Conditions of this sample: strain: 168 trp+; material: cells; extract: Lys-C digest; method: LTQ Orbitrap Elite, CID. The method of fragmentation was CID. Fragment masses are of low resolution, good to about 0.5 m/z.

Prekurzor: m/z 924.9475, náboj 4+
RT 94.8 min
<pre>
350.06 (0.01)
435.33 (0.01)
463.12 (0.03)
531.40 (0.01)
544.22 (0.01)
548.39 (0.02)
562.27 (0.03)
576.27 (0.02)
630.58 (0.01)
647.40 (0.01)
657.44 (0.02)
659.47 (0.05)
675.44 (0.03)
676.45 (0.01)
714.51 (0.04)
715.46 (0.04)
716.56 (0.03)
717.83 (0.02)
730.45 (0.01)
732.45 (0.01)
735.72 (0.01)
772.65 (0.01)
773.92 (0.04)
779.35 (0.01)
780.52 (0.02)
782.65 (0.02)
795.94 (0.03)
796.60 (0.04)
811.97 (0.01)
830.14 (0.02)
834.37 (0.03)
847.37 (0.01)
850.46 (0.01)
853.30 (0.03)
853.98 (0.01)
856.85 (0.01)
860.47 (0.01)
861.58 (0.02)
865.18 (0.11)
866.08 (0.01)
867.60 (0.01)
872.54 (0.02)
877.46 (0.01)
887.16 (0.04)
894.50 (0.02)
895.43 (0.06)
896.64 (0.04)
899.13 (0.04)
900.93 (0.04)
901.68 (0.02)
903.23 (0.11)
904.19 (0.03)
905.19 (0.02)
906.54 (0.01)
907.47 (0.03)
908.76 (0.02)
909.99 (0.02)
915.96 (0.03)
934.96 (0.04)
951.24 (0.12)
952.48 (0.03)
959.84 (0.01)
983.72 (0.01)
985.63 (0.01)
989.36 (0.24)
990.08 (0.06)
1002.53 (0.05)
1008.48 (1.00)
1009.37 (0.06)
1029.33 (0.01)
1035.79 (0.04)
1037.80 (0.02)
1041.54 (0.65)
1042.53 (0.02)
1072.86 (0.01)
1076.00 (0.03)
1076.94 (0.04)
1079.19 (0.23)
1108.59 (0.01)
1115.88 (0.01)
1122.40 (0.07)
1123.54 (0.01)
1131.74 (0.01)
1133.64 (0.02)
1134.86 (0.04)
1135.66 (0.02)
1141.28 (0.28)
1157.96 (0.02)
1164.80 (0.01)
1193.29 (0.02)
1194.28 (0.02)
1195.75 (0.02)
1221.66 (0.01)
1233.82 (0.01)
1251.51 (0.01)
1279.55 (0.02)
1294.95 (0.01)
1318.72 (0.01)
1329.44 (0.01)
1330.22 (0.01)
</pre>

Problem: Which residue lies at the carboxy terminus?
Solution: Lysine, symbol K.

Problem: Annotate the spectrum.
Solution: 463.12 (b4), 576.27 (b5), 659.47 (y13²⁺), 675.44 (b6), 676.45 (b6+i), 865.18 (y17²⁺), 895.43 (b8), 951.24 (y19²⁺), 989.36 (y29³⁺), 1008.48 (y30³⁺), 1041.54 (y31³⁺), 1076.00 (y21²⁺), 1079.19 (y32³⁺), 1193.29 (y23²⁺)

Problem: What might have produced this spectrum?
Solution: IYGEIVGYGSTGDAYHITAPAQDGEGGARAMQEAIK
Assignment confidence: 0.99

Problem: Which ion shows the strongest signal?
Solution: m/z 1008.48 is labelled y30³⁺, which refers to the last 30 residues (GYGSTGDAYHITAPAQDGEGGARAMQEAIK), charge 3+.

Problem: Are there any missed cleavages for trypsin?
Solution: 1, namely after R29.

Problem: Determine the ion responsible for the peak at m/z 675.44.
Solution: Ion b6 is the peak at m/z 675.44: the first 6 residues (IYGEIV), charge 1+.